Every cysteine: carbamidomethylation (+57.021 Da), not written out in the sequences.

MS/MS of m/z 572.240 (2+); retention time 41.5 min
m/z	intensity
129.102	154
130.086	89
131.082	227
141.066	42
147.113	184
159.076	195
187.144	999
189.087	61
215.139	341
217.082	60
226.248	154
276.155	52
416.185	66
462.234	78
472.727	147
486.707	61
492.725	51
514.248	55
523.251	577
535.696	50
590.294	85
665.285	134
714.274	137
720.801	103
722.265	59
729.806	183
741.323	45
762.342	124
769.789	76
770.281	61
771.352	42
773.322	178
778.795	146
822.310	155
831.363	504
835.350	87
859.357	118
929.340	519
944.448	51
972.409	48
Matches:
  TLS(ph)GDQWEK [confident]
Modified residues: phosphorylation on S3 | Elemental formula: C46H71N12O20P | Share of listed intensity explained: 61% | Cleavages seen: 6 of 8 | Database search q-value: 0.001 | Order not fixed by the main ion series: T1-L2, G4-D5
Peak assignments:
mz,ion
147.113,y1 +K
276.155,y2 +E
462.234,y3 +W
590.294,y4 +Q
762.342,y6 +GD
929.340,y7 +S(ph)
215.139,b2 +TL
129.102,y1-H2O
130.086,y1-NH3
831.363,y7-H3PO4
416.185,y7-H3PO4^2+
944.448,y8-H3PO4
472.727,y8-H3PO4^2+
187.144,a2
523.251,prec-H3PO4^2+

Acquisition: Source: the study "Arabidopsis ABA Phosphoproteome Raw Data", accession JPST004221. The material is from Arabidopsis thaliana. The sample: strain: Col-0; genotype: wild type; material: shoot; treatment: abscisic acid (ABA); dose: 50 µM; time: 90 min; extract: phosphopeptide enrichment (HAMMOC). The peptides result from digestion with trypsin. Setup: Q Exactive, HCD.